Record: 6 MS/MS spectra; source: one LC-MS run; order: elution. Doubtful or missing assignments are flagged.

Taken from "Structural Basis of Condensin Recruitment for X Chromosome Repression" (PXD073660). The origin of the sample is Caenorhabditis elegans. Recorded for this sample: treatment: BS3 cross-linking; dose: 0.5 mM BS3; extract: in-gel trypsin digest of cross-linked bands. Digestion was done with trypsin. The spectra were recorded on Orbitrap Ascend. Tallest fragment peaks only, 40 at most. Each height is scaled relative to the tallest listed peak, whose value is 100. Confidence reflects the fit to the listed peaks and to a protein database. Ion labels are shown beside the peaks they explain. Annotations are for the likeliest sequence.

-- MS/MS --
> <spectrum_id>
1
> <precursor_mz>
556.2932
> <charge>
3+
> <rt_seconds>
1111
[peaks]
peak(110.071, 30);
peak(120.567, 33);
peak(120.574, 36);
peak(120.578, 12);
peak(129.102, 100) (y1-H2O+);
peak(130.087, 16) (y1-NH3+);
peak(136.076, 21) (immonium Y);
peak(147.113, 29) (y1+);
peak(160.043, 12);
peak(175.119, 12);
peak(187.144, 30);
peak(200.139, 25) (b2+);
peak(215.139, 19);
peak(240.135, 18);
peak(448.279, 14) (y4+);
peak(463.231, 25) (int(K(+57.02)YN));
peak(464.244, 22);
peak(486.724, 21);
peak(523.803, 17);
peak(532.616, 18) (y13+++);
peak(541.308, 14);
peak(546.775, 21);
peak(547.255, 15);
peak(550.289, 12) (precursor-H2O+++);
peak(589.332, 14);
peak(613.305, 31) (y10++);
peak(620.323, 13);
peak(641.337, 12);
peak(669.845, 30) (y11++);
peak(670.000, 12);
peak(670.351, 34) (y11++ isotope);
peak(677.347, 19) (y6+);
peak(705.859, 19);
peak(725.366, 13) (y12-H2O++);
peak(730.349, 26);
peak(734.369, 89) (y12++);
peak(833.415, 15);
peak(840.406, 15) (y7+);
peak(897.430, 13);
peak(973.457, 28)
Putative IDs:
1. AKEIAEK(+57.02)YNDTVTK: about even
2. AKEIAE(+57.02)KYNDTVTK: less likely
3. AKEIAEKYND(+57.02)TVTK: less likely
Neutral mass: 1665.858 Da

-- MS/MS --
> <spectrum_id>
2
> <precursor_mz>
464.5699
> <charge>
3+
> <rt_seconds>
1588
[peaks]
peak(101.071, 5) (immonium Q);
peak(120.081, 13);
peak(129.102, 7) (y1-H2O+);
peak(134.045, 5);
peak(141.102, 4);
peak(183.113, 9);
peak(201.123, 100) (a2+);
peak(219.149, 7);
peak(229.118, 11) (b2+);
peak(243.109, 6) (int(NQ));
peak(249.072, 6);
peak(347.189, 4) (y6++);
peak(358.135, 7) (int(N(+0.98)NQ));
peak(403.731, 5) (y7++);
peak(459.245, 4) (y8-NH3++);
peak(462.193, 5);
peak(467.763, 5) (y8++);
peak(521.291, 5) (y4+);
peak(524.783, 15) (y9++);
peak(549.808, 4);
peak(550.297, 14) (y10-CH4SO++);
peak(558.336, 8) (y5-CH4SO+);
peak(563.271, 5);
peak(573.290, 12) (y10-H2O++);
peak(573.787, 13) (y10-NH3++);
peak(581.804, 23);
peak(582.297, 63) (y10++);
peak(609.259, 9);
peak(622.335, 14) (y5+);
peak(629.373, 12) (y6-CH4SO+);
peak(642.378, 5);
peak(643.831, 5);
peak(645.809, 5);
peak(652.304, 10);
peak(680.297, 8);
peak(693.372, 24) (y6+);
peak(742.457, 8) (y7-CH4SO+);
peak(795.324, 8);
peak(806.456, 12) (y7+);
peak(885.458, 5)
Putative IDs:
1. DLN(+0.98)NQLATAM(+15.99)RK: highly likely
Monoisotopic mass: 1390.6875 Da; Species: Caenorhabditis elegans; Neutral mass: 1390.688 Da

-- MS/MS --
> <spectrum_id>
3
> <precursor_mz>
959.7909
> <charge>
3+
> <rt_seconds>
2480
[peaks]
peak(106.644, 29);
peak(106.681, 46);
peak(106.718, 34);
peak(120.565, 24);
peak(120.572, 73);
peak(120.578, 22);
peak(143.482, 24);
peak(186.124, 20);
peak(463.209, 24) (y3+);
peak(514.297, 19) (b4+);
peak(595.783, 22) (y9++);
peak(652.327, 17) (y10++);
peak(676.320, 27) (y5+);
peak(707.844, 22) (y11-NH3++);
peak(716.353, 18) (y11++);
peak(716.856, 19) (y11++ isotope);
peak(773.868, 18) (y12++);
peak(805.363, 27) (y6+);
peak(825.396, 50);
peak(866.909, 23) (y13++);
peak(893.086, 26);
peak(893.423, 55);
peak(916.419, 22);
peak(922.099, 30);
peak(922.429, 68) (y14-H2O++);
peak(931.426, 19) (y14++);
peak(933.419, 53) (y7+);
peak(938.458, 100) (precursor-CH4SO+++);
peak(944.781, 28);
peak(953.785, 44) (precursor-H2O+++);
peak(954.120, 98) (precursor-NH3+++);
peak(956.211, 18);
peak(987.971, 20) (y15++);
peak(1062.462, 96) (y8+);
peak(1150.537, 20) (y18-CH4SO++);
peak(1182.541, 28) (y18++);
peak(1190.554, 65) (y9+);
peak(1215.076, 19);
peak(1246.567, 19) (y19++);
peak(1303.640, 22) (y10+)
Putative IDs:
1. (+57.02)-ISKQNM(+15.99)QLEWDQLKEQENVC(+57.02)QR: about even
2. ISK(+57.02)QNM(+15.99)QLEWDQLKEQENVC(+57.02)QR: less likely
Neutral mass: 2876.351 Da

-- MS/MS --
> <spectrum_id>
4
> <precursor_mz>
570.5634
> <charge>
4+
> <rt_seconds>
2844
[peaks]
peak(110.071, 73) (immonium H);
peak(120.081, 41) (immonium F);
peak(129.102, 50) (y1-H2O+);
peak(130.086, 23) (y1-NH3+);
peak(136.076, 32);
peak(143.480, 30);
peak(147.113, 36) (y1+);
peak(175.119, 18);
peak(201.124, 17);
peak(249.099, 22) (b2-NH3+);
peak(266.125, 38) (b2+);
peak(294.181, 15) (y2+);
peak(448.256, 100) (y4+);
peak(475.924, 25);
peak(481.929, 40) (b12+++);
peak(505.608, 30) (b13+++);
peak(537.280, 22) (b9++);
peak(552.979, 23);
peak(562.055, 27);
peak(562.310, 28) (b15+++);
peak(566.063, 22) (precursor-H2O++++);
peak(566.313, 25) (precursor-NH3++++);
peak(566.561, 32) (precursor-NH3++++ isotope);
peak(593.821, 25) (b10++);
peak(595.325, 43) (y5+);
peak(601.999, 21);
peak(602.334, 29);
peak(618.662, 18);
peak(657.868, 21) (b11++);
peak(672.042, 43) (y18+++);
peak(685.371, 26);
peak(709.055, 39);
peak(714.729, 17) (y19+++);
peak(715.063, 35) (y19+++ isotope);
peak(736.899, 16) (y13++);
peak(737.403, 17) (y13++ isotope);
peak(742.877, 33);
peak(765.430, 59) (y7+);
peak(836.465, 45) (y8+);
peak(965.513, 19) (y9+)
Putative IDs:
1. HQATAK(+57.02)LHELKEAGLFPGFK: about even
2. HQATAKLH(+57.02)ELKEAGLFPGFK: less likely
Neutral mass: 2278.224 Da

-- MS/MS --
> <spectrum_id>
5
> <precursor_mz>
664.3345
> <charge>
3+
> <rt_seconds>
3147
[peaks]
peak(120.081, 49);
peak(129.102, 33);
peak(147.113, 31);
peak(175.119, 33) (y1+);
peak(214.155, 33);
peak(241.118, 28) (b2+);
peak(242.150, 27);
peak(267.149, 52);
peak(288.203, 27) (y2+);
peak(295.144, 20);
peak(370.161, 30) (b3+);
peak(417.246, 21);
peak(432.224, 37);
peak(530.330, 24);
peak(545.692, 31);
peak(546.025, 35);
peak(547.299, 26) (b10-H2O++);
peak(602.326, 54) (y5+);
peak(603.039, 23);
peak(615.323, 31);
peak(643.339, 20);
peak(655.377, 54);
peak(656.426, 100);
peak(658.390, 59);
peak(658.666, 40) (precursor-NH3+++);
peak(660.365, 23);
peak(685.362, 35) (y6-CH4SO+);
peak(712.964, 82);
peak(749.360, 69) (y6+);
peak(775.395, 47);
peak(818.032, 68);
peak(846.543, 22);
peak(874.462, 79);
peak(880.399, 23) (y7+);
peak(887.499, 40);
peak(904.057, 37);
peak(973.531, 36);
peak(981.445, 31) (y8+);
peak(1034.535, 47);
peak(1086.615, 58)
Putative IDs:
1. (+26.02)-VDELKGTLQTMM(+15.99)AENIR: highly likely
Monoisotopic mass: 1989.9863 Da; Species: Caenorhabditis elegans; Neutral mass: 1989.982 Da

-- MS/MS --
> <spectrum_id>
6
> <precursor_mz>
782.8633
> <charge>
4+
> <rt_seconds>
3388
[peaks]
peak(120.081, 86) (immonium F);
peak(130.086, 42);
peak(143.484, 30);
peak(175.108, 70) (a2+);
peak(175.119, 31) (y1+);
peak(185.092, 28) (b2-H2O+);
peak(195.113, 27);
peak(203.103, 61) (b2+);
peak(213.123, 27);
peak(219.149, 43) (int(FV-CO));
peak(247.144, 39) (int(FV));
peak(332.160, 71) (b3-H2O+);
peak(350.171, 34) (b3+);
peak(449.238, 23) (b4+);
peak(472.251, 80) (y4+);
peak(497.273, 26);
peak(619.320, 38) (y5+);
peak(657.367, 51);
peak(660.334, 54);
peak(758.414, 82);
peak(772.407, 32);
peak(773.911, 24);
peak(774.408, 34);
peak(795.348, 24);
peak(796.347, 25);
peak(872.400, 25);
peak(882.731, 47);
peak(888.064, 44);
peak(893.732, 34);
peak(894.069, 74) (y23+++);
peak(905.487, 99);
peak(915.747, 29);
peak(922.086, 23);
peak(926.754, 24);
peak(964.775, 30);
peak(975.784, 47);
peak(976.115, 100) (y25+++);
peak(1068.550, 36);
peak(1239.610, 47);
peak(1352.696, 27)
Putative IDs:
1. TTFVFLDHLKDTDTSGM(+15.99)DSTMKFPAER and a sodium ion in place of a proton (+21.982 Da), position not fixed by the fragments: less likely
2. TTFVFLDHLKDTDTSGMDSTM(+15.99)KFPAER with a sodium ion in place of a proton (+21.982 Da) (unlocalised): less likely
Neutral mass: 3127.424 Da